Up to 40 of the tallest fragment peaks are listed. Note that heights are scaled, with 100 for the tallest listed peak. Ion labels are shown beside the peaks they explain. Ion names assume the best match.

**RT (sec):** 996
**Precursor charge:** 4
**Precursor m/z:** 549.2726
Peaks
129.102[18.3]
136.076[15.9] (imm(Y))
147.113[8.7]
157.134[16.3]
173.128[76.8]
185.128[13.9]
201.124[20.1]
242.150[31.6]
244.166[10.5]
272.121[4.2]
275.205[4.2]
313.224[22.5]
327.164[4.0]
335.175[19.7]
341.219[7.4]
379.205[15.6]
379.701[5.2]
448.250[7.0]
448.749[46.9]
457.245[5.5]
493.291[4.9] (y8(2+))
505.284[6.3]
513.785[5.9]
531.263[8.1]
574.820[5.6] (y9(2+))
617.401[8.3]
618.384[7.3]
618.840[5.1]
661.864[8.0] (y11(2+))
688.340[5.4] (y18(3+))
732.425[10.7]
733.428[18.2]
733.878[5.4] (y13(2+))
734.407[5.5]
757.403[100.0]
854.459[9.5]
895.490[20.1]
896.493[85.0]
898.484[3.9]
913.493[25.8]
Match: MHEKDSGSSSYQIARLTQR
Match confidence: 90%
Elemental formula: C90H148N30O32S
Theoretical neutral mass: 2193.0597 Da
Order not fixed by the main ion series: H2-S6, G7-S8, Q12-R19

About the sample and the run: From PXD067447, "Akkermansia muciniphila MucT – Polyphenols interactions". Sample: Akkermansia muciniphila ATCC BAA-835. Recorded for this sample: strain: MucT (ATCC BAA-835); material: cells; medium: basal medium; treatment: vehicle control; time: 21 h. The digesting enzyme was trypsin. Instrument and fragmentation method: Orbitrap Exploris 480, HCD.